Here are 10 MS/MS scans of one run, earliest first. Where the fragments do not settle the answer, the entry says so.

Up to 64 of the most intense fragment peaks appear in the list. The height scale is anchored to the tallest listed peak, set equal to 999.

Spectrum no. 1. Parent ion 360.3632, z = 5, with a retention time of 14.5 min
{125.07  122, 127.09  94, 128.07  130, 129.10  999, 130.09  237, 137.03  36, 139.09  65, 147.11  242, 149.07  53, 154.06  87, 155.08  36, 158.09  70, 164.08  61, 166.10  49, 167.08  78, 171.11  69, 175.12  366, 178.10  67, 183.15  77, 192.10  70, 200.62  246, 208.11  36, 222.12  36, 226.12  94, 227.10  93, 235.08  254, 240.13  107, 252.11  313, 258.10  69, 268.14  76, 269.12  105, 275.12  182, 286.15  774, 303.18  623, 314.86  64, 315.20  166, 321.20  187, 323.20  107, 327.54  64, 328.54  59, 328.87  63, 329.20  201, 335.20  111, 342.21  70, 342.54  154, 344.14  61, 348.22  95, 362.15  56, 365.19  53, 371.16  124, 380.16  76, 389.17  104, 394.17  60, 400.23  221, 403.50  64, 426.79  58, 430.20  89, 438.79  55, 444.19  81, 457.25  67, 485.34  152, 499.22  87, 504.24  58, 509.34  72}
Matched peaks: 175.12 [y1 +R] | 303.18 [y2 +Q] | 400.23 [y3 +P] | 200.62 [y3++] | 457.25 [y4 +G] | 252.11 [b2 +NH] | 389.17 [b3 +H] | 444.19 [b7++] | 380.16 [b9+++ +HN] | 158.09 [y1-NH3] | 286.15 [y2-NH3] | 192.10 [y3-NH3++] | 235.08 [b2-NH3] | 371.16 [b3-H2O] | 344.14 [internal HHS-H2O] | 362.15 [internal HHS] | 499.22 [internal HHHS]
Putative peptide: NHHHSHHHNSN[Deamidated]GPQR selected as M+1
Est. probability: 70%
Other contenders: NHHHSHHHN[Deamidated]SNGPQR selected as M+1 (20%)

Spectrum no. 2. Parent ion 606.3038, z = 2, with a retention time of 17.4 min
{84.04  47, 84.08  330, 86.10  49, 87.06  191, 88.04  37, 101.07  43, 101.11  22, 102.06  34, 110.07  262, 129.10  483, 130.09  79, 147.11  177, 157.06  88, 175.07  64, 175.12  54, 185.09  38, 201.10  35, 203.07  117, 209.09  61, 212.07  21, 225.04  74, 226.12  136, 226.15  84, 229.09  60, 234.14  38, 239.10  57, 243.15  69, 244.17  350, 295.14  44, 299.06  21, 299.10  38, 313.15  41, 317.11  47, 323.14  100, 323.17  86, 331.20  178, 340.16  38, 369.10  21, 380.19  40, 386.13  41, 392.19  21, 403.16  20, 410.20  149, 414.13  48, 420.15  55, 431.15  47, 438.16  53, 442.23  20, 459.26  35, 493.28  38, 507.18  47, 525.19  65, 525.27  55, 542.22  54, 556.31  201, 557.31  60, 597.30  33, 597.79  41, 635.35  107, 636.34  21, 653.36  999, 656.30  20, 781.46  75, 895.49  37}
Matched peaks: 147.11 [y1 +K] | 244.17 [y2 +P] | 331.20 [y3 +S] | 459.26 [y4 +Q] | 556.31 [y5 +P] | 653.36 [y6 +P] | 781.46 [y7 +K] | 895.49 [y8 +N] | 203.07 [b2 +SD] | 317.11 [b3 +N] | 431.15 [b4 +N] | 656.30 [b6 +KP] | 129.10 [y1-H2O] | 130.09 [y1-NH3] | 226.15 [y2-H2O] | 442.23 [y4-NH3] | 635.35 [y6-H2O] | 299.10 [b3-H2O] | 414.13 [b4-NH3] | 542.22 [b5-NH3] | 175.07 [a2] | 403.16 [a4] | 597.30 [p-H2O++] | 597.79 [p-NH3++] | 185.09 [internal SP] | 201.10 [internal NN-CO] | 226.12 [internal PQ] | 229.09 [internal NN] | 243.15 [internal NK] | 295.14 [internal PQS-H2O] | 313.15 [internal PQS] | 323.17 [internal PPQ] | 410.20 [internal PPQS] | 84.04 [Q-NH3 immonium] | 84.08 [K-NH3 immonium] | 87.06 [N immonium] | 88.04 [D immonium] | 101.07 [Q immonium] | 101.11 [K immonium]
Putative peptide: SDNNKPPQSPK
Est. probability: 99%
Intensity explained: 77%

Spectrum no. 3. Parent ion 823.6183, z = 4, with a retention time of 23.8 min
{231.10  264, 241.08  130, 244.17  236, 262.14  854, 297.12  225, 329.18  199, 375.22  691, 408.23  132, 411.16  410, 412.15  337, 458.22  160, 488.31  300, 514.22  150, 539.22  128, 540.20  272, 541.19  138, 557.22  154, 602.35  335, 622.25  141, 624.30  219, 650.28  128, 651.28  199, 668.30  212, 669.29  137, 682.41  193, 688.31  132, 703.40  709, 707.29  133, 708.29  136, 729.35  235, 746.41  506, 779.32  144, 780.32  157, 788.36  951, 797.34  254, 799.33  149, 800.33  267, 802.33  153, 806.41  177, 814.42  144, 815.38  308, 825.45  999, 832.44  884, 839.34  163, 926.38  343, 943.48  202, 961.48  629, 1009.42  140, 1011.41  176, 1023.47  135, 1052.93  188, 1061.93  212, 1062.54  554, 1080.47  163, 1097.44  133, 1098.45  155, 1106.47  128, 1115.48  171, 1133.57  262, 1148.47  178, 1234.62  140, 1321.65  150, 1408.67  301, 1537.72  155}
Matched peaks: 262.14 [y2 +DK] | 375.22 [y3 +I] | 488.31 [y4 +I] | 602.35 [y5 +N] | 703.40 [y6 +T] | 832.44 [y7 +E] | 961.48 [y8 +E] | 1133.57 [y10 +AT] | 1234.62 [y11 +T] | 1321.65 [y12 +S] | 1408.67 [y13 +S] | 1537.72 [y14 +E] | 1023.47 [y19++] | 814.42 [y7-H2O] | 1115.48 [y21-NH3++] | 297.12 [b3-NH3] | 411.16 [b4-H2O] | 412.15 [b4-NH3] | 540.20 [b5-H2O] | 668.30 [b6-H2O] | 669.29 [b6-NH3] | 797.34 [b7-NH3] | 926.38 [b8-NH3] | 514.22 [b9-NH3++] | 707.29 [b13-H2O++] | 800.33 [b15-NH3++] | 231.10 [internal ET] | 329.18 [internal TNI] | 458.22 [internal ETNI]
Putative peptide: QANDEKQETSNADGQHESSTATEETNIIDK selected as M+1
Est. probability: 95%
Intensity explained: 53%

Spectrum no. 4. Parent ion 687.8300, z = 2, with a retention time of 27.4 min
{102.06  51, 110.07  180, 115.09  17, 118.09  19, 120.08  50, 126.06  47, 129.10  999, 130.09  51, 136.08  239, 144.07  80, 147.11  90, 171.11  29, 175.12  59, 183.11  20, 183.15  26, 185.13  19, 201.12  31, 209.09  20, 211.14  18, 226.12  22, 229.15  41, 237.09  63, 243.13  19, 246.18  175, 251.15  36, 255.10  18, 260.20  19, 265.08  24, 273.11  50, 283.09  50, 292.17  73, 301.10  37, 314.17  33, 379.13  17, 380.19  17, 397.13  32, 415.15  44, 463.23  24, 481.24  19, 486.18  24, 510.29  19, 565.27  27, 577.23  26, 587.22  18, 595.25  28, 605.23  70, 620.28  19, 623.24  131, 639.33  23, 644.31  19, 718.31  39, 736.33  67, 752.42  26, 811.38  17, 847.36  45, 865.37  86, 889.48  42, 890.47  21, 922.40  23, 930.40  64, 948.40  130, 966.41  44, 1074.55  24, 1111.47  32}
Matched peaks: 118.09 [y1 +V] | 246.18 [y2 +K] | 510.29 [y4 +TY] | 639.33 [y5 +E] | 752.42 [y6 +L] | 889.48 [y7 +H] | 1074.55 [y9 +NA] | 301.10 [b2 +[Acetyl]-EE] | 415.15 [b3 +N] | 486.18 [b4 +A] | 623.24 [b5 +H] | 736.33 [b6 +L] | 865.37 [b7 +E] | 966.41 [b8 +T] | 229.15 [y2-NH3] | 283.09 [b2-H2O] | 397.13 [b3-H2O] | 605.23 [b5-H2O] | 718.31 [b6-H2O] | 847.36 [b7-H2O] | 948.40 [b8-H2O] | 1111.47 [b9-H2O] | 620.28 [b10-H2O++] | 144.07 [a1] | 273.11 [a2] | 595.25 [a5] | 243.13 [internal LE] | 251.15 [internal HL] | 292.17 [internal YK] | 380.19 [internal HLE] | 102.06 [E immonium] | 110.07 [H immonium] | 136.08 [Y immonium]
Putative peptide: [Acetyl]-EENAHLETYKV
Est. probability: 75%
Other contenders: none of these (25%)

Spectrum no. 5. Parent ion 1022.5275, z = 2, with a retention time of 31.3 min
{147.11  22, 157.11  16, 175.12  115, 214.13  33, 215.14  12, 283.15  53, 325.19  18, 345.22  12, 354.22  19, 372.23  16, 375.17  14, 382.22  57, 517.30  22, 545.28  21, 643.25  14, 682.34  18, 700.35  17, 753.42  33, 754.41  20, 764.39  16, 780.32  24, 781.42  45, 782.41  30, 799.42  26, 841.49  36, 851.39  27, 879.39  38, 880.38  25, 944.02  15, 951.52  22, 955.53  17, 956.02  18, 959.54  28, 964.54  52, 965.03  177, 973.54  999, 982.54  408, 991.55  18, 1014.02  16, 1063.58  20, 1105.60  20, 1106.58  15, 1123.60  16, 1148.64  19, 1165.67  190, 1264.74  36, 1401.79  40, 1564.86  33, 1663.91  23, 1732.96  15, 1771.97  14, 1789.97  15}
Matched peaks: 175.12 [y1 +R] | 345.22 [y3 +AV] | 841.49 [y8] | 955.53 [y9 +N] | 1165.67 [y11 +PL] | 1264.74 [y12 +V] | 1401.79 [y13 +H] | 1564.86 [y14 +Y] | 1663.91 [y15 +V] | 214.13 [b2 +RG] | 643.25 [b5 +S[Phospho]VY] | 780.32 [b6 +H] | 879.39 [b7 +V] | 700.35 [b12++] | 157.11 [y1-H2O] | 1148.64 [y11-NH3] | 1732.96 [y16-H3PO4] | 1789.97 [y17-H3PO4] | 283.15 [b3-H3PO4] | 382.22 [b4-H3PO4] | 545.28 [b5-H3PO4] | 682.34 [b6-H3PO4] | 991.55 [b9-H3PO4] | 1105.60 [b10-H3PO4] | 1771.97 [b17-H3PO4] | 851.39 [a7] | 973.54 [p-H3PO4++] | 1014.02 [p-NH3++] | 325.19 [internal PLN]
Putative peptide: RGS[Phospho]VYHVPLNPVQATAVR
Est. probability: 99%
Intensity explained: 65%

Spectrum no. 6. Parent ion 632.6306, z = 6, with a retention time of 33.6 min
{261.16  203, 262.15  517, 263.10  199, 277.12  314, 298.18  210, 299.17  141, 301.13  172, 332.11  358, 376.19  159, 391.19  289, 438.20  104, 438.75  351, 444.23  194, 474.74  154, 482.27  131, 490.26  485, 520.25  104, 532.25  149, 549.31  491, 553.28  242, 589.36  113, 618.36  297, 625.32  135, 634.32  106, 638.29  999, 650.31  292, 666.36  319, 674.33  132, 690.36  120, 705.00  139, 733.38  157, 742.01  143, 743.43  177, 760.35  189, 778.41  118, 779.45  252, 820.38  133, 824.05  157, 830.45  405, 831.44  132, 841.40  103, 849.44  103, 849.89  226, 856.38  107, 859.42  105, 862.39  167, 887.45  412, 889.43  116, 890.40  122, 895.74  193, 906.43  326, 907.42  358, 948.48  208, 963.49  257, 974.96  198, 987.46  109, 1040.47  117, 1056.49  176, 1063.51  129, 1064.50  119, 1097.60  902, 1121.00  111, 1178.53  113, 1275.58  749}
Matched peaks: 262.15 [y2 +SR] | 391.19 [y3 +E] | 490.26 [y4 +V] | 618.36 [y5 +K] | 733.38 [y6 +D] | 948.48 [y8 +TN] | 474.74 [y8++] | 1063.51 [y9 +D] | 532.25 [y9++] | 1178.53 [y10 +D] | 1275.58 [y11 +P] | 638.29 [y11++] | 849.89 [y15++] | 906.43 [y16++ +L] | 974.96 [y17++ +H] | 650.31 [y17+++] | 1056.49 [y18++ +Y] | 1121.00 [y19++ +E] | 895.74 [y23+++] | 859.42 [b8] | 553.28 [b10++ +FV] | 841.40 [b8-H2O] | 263.10 [internal DF] | 299.17 [internal LAN] | 301.13 [internal YH] | 332.11 [internal TDD] | 376.19 [internal LDF]
Putative peptide: VSNDSKLDFVTDDLEYHLANTHPDDTNDKVESR selected as M+1
Est. probability: 99%
Intensity explained: 48%

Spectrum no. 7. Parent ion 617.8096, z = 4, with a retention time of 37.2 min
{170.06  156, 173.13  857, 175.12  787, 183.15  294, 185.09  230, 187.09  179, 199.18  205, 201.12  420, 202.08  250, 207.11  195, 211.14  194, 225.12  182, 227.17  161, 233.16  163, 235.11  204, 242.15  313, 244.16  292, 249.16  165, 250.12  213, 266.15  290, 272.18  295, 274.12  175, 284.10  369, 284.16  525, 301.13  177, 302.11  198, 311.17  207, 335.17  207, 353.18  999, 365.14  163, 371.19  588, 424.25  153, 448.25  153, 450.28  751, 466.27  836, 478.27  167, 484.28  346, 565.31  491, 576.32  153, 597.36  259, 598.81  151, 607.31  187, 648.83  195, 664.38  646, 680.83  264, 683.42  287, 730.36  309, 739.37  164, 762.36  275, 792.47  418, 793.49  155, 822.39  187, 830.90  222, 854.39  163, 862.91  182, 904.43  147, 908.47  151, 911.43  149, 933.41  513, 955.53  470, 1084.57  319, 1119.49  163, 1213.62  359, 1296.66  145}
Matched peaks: 175.12 [y1 +R] | 450.28 [y3 +FK] | 565.31 [y4 +D] | 664.38 [y5 +V] | 792.47 [y6 +K] | 955.53 [y7 +Y] | 478.27 [y7++] | 1084.57 [y8 +E] | 1213.62 [y9 +E] | 607.31 [y9++] | 680.83 [y10++ +M[Oxidation]] | 762.36 [y11++ +Y] | 862.91 [y13++ +SN] | 284.16 [b2 +[Acetyl]-LQ] | 371.19 [b3 +S] | 484.28 [b4 +I] | 597.36 [b5 +L] | 598.81 [y9-NH3++] | 1296.66 [y10-CH4SO] | 648.83 [y10-CH4SO++] | 730.36 [y11-CH4SO++] | 830.90 [y13-CH4SO++] | 854.39 [y13-NH3++] | 266.15 [b2-H2O] | 353.18 [b3-H2O] | 466.27 [b4-H2O] | 173.13 [internal SI-CO] | 199.18 [internal IL-CO] | 201.12 [internal SI] | 202.08 [internal SN] | 207.11 [internal FS-CO] | 227.17 [internal IL] | 235.11 [internal FS] | 365.14 [internal SNY]
Putative peptide: [Acetyl]-LQSILFSNYM[Oxidation]EEYKVDFKR
Est. probability: 85%
Other contenders: none of these (15%)
Intensity explained: 67%

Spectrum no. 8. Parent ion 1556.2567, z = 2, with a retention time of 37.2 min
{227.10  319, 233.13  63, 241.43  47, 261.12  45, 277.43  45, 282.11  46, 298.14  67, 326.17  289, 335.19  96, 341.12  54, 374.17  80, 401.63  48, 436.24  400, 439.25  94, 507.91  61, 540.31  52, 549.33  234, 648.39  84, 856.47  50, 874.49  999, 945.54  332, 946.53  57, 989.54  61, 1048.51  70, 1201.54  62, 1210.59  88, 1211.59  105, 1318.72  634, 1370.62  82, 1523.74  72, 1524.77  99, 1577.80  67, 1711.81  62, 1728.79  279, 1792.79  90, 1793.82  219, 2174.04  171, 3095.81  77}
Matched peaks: 335.19 [y3 +STK] | 436.24 [y4 +T] | 549.33 [y5 +I] | 648.39 [y6 +V] | 874.49 [y8 +PE] | 945.54 [y9 +A] | 1318.72 [y12 +PYL] | 1577.80 [y15 +GSD] | 261.12 [b2 +YP] | 1792.79 [b17] | 856.47 [y8-H2O] | 1728.79 [b17-CH4SO] | 233.13 [a2] | 227.10 [internal PE] | 298.14 [internal APE] | 326.17 [internal PEV] | 439.25 [internal PEVI]
Putative peptide: YPFEDGVTM[Oxidation]AHGIVGSDPYLAPEVITSTK selected as M+1
Est. probability: 90%
Intensity explained: 71%

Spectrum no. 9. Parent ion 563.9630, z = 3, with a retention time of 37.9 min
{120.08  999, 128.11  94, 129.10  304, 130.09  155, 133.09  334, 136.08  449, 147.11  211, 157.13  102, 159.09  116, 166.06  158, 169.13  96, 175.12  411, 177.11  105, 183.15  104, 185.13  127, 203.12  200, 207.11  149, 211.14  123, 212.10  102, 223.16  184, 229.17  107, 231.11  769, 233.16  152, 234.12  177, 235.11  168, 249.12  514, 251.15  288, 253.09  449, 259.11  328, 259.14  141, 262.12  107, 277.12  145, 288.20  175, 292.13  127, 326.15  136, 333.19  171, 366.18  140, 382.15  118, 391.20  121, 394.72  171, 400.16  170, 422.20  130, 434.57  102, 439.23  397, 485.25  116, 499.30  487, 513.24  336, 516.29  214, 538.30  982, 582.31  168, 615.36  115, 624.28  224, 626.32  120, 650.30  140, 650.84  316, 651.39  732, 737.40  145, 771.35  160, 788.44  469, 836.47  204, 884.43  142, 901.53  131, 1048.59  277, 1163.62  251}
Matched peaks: 175.12 [y1 +R] | 439.23 [y3 +YT] | 538.30 [y4 +V] | 651.39 [y5 +I] | 788.44 [y6 +H] | 394.72 [y6++] | 901.53 [y7 +L] | 1048.59 [y8 +F] | 1163.62 [y9 +D] | 582.31 [y9++] | 650.84 [y10++ +H] | 277.12 [b2 +[Acetyl]-SF] | 626.32 [b10++] | 259.14 [y2-NH3] | 422.20 [y3-NH3] | 516.29 [y8-NH3++] | 259.11 [b2-H2O] | 624.28 [b5-H2O] | 771.35 [b6-H2O] | 884.43 [b7-H2O] | 249.12 [a2] | 223.16 [internal IH-CO] | 251.15 [internal IH] | 253.09 [internal HD] | 366.18 [internal IHD] | 400.16 [internal HDF] | 513.24 [internal FIHD] | 120.08 [F immonium] | 136.08 [Y immonium]
Putative peptide: [Acetyl]-SFIHDFLHIVYTR
Est. probability: 90%
Intensity explained: 61%

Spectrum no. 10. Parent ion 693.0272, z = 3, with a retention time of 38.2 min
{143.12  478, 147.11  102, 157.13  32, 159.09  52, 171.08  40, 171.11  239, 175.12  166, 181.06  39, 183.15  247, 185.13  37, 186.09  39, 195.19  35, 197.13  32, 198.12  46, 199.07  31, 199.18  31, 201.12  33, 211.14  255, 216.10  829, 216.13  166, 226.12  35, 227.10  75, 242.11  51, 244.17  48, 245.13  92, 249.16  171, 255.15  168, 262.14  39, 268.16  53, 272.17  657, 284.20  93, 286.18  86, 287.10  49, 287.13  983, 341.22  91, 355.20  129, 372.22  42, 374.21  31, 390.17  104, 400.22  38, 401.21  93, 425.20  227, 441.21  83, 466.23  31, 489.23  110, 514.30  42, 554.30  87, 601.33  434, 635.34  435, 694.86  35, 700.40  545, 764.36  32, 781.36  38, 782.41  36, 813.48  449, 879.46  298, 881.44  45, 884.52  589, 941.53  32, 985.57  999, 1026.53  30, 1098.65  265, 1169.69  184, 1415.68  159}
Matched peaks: 147.11 [y1 +K] | 262.14 [y2 +D] | 425.20 [y3 +Y] | 635.34 [y5 +PI] | 782.41 [y6 +F] | 879.46 [y7 +P] | 1026.53 [y8 +F] | 1415.68 [y11 +PEY] | 171.11 [b2 +AV] | 284.20 [b3 +L] | 143.12 [a2]
Putative peptide: AVLYSKPEYFPFPIYDK
Est. probability: 99%
Intensity explained: 19%

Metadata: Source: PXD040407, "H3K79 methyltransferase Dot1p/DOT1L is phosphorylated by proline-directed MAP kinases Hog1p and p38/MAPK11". The sample is from Saccharomyces cerevisiae. The study maps sites on the H3K79 methyltransferase Dot1p that are phosphorylated by the MAP kinase Hog1p, using in vitro kinase assays with dead-kinase controls (Hog1p-K52R, Hog1p-D144A) to rule out co-purified kinases. This entry holds one run: Dot1p purified from a yeast hog1 slt2 double-knockout strain. Peptides analysed by nano-LC-MS/MS with HCD on an Orbitrap (Q Exactive). Experimental condition: material: purified Dot1p protein (gel band). Proteolysis: trypsin. MS/MS acquired on Q Exactive HF.